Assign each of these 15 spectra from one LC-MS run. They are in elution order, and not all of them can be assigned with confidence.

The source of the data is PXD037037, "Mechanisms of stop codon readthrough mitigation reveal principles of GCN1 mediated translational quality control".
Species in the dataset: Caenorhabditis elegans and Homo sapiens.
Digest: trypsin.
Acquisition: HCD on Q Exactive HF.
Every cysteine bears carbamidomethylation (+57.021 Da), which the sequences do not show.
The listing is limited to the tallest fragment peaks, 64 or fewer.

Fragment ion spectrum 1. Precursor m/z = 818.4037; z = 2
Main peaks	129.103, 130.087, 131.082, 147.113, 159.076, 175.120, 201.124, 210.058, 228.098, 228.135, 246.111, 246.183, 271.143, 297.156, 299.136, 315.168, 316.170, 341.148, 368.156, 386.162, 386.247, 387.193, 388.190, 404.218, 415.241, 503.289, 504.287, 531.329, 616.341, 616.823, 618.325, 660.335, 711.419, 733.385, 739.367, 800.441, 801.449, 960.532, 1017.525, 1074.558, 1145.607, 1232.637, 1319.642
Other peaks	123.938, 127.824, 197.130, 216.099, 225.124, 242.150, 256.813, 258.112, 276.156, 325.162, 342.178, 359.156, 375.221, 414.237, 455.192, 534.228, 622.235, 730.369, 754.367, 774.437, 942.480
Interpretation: unknown

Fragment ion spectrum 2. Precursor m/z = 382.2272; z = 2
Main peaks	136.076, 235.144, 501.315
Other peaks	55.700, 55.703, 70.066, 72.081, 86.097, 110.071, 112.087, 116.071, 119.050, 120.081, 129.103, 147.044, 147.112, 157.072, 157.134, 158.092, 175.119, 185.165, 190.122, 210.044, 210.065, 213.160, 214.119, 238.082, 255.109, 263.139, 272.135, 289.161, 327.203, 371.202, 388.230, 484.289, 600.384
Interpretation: YVLGVGR 0.75
Peak labels: 175.12 is y1, 388.23 is y4, 501.32 is y5, 600.38 is y6, 263.14 is b2, 158.09 is y1-NH3, 371.20 is y4-NH3, 484.29 is y5-NH3, 235.14 is a2, 185.17 is int VL-CO, 213.16 is int VL, 214.12 is int GVG, 327.20 is int LGVG, 72.08 is immonium V, 86.10 is immonium L/I, 112.09 is immonium R-NH3, 136.08 is immonium Y

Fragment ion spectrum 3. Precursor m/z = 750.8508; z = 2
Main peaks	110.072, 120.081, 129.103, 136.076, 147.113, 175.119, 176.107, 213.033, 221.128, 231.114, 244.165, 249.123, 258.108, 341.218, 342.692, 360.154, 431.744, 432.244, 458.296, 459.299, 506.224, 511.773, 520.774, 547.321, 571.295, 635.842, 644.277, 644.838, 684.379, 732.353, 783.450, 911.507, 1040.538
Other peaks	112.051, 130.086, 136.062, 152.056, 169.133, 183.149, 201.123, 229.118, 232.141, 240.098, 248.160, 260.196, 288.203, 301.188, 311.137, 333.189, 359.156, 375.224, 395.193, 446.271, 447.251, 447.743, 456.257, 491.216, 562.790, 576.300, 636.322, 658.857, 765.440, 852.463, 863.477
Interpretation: no peptide assigned

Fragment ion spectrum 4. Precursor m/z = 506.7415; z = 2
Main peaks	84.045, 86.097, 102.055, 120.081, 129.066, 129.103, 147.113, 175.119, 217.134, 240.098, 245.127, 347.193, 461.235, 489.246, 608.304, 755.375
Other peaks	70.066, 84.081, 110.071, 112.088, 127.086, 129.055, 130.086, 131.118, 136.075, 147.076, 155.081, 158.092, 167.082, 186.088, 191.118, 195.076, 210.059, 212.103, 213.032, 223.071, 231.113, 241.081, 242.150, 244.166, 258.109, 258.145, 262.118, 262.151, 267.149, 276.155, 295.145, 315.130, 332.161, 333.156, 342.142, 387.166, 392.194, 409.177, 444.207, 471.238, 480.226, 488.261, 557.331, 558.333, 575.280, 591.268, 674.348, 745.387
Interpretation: EQFFNAEK 0.95
Monoisotopic mass: 1011.4662 Da; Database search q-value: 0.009
Peak labels: 147.11 is y1, 276.16 is y2, 347.19 is y3, 461.24 is y4, 608.30 is y5, 755.38 is y6, 258.11 is b2, 129.10 is y1-H2O, 130.09 is y1-NH3, 258.15 is y2-H2O, 444.21 is y4-NH3, 240.10 is b2-H2O, 241.08 is b2-NH3, 387.17 is b3-H2O, 102.06 is a1, 315.13 is int NAE, 333.16 is int FNA, 480.23 is int FFNA, 84.05 is immonium E-H2O, 84.08 is immonium K-NH3, 120.08 is immonium F

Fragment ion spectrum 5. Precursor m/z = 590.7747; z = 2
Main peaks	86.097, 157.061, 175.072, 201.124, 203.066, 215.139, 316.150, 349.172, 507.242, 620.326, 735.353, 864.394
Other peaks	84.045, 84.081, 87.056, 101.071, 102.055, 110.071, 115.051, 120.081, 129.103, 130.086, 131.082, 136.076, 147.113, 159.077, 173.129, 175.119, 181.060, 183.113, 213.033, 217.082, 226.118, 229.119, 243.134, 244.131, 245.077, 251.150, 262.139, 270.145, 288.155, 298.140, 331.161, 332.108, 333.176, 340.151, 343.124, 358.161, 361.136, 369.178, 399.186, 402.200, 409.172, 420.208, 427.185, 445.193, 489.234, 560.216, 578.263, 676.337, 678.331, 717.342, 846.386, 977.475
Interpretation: not identified
Several fragments fit a peptide of similar m/z: SDLEDLSASDK, charge 2, m/z 590.27; its peaks: 147.11 is y1, 203.07 is b2, 262.14 is y2, 316.15 is b3, 349.17 is y3, 420.21 is y4, 445.19 is b4, 507.24 is y5, 560.22 is b5, 620.33 is y6, 735.35 is y7, 864.39 is y8, 977.48 is y9

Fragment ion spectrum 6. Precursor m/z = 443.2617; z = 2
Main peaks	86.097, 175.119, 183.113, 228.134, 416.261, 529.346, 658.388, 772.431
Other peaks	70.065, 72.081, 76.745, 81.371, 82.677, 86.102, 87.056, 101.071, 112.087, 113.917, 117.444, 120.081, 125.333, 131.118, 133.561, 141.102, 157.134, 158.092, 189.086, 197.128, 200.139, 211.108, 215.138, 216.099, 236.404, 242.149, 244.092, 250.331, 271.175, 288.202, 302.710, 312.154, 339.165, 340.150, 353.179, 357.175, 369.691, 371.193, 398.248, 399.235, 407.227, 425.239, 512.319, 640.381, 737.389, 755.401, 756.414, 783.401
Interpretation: LNELQLR 0.95
Monoisotopic mass: 884.5080 Da; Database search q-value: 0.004
Peak labels: 175.12 is y1, 288.20 is y2, 416.26 is y3, 529.35 is y4, 658.39 is y5, 772.43 is y6, 228.13 is b2, 357.18 is b3, 158.09 is y1-NH3, 271.18 is y2-NH3, 398.25 is y3-H2O, 399.24 is y3-NH3, 512.32 is y4-NH3, 640.38 is y5-H2O, 755.40 is y6-NH3, 211.11 is b2-NH3, 339.17 is b3-H2O, 340.15 is b3-NH3, 200.14 is a2, 216.10 is int NE-CO, 242.15 is int LQ, 244.09 is int NE, 353.18 is int ELQ-H2O, 371.19 is int ELQ, 86.10 is immonium L/I, 87.06 is immonium N, 101.07 is immonium Q, 112.09 is immonium R-NH3

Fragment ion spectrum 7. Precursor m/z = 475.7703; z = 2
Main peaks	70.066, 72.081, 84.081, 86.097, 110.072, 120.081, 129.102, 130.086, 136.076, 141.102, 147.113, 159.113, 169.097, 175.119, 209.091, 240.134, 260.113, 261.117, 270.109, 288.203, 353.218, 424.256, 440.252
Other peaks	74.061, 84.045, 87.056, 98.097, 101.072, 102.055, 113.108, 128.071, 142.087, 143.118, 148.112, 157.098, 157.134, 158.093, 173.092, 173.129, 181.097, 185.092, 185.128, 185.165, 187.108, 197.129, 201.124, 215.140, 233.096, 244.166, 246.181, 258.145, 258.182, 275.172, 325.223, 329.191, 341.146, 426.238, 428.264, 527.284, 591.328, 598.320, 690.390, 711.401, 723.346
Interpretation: KPPTPGPEK 0.30
Peak labels: 147.11 is y1, 527.28 is y5, 424.26 is b4, 129.10 is y1-H2O, 130.09 is y1-NH3, 258.15 is y2-H2O, 329.19 is b7-H2O++, 70.07 is immonium P, 74.06 is immonium T, 84.05 is immonium E-H2O, 84.08 is immonium K-NH3, 102.06 is immonium E

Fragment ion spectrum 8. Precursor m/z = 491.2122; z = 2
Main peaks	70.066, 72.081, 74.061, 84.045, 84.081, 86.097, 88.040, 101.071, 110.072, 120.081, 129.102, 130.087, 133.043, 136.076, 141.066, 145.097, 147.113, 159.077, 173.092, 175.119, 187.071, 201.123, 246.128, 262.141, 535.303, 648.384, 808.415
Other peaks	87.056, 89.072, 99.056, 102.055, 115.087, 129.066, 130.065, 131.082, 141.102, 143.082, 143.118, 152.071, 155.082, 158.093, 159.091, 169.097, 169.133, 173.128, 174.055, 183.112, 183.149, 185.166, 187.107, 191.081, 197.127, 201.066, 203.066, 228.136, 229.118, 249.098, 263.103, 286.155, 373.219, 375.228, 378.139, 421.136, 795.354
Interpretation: ADSM[+15.9949]ADIDK 0.50
Peak labels: 147.11 is y1, 262.14 is y2, 375.23 is y3, 795.35 is y7, 187.07 is b2, 421.14 is b4, 129.10 is y1-H2O, 130.09 is y1-NH3, 159.08 is a2, 84.08 is immonium K-NH3, 86.10 is immonium L/I, 88.04 is immonium D

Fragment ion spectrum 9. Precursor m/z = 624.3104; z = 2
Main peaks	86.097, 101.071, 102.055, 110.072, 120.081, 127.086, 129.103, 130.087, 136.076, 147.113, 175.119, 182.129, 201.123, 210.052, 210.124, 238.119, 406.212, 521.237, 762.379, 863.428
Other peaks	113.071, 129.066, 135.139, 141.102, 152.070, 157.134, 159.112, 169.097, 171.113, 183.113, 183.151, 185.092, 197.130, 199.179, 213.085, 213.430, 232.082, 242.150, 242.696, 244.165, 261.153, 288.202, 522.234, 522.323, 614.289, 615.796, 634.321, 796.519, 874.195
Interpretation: not identified

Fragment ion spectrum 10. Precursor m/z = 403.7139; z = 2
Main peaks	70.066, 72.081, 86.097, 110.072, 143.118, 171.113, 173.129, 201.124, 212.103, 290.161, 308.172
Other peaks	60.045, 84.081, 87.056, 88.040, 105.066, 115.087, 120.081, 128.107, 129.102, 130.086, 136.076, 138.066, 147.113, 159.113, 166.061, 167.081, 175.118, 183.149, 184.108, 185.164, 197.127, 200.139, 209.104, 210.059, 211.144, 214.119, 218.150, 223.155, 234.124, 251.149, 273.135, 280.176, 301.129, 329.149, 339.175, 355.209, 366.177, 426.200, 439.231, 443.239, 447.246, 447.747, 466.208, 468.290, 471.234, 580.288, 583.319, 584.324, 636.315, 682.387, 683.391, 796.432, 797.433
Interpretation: none found
Several fragments fit a peptide of similar m/z: SILPNVDIHAK, charge 3, m/z 402.90; its peaks: 147.11 is y1, 201.12 is b2, 218.15 is y2, 355.21 is y3, 468.29 is y4, 583.32 is y5, 682.39 is y6, 796.43 is y7

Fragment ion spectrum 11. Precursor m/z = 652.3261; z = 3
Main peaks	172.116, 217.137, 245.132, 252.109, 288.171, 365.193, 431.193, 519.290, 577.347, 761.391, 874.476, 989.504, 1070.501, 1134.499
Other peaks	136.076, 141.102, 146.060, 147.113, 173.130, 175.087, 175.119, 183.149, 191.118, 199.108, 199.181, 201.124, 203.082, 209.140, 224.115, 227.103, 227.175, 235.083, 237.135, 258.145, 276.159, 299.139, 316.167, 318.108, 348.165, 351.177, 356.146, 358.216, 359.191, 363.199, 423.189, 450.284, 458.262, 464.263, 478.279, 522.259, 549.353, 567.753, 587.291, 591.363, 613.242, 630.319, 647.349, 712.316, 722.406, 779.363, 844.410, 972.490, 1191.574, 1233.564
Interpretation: MLILNHVPEEQEVM[+15.9949]EK 0.99
Monoisotopic mass: 1953.9540 Da; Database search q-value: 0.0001
Peak labels: 147.11 is y1, 423.19 is y3, 522.26 is y4, 779.36 is y6, 1134.50 is y9, 567.75 is y9++, 1233.56 is y10, 245.13 is b2, 358.22 is b3, 722.41 is b6, 258.15 is y2-H2O, 359.19 is y3-CH4SO, 458.26 is y4-CH4SO, 844.41 is y7-CH4SO, 1070.50 is y9-CH4SO, 217.14 is a2, 351.18 is int NHV, 356.15 is int PEE, 365.19 is int LNH, 464.26 is int LNHV, 478.28 is int ILNH, 712.32 is int PEEQEV

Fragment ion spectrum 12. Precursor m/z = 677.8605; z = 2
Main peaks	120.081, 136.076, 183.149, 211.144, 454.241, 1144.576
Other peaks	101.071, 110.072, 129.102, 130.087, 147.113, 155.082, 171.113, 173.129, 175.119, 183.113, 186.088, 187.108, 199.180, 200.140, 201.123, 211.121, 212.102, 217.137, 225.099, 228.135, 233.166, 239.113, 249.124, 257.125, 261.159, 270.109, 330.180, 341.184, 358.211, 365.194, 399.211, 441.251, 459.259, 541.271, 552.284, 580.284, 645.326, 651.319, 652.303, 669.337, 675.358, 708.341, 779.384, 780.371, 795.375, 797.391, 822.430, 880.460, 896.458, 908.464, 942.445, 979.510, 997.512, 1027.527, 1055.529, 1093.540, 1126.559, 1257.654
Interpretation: no reliable match

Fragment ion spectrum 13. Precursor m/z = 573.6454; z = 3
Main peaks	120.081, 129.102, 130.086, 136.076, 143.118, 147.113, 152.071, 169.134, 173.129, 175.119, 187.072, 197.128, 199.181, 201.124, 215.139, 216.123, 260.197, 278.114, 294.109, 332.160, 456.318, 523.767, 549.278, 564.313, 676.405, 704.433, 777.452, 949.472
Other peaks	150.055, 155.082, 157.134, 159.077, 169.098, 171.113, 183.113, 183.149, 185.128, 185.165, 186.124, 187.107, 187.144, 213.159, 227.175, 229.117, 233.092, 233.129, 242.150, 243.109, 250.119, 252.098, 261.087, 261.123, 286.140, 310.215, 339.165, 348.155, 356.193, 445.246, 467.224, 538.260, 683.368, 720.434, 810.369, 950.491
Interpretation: no reliable match

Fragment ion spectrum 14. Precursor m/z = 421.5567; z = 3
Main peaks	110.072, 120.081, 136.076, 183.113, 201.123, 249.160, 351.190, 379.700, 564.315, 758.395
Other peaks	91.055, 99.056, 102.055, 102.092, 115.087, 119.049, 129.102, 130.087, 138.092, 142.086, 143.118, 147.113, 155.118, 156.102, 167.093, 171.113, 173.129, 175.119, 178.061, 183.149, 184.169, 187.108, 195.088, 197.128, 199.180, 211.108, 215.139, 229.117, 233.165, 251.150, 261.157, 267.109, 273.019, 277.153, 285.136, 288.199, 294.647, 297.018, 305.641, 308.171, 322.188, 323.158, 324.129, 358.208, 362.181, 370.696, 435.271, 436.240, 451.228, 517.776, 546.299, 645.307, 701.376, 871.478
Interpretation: none found

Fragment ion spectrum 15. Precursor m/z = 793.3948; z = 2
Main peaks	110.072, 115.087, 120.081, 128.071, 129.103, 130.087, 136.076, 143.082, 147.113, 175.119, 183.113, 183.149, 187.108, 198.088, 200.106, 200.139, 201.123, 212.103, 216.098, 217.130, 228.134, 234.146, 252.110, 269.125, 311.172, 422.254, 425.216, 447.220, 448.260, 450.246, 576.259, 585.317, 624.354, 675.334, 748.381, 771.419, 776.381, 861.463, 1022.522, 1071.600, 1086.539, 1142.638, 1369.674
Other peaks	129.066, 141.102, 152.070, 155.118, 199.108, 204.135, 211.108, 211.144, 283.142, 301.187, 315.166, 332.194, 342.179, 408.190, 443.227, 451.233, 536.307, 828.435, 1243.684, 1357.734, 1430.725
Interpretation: no reliable match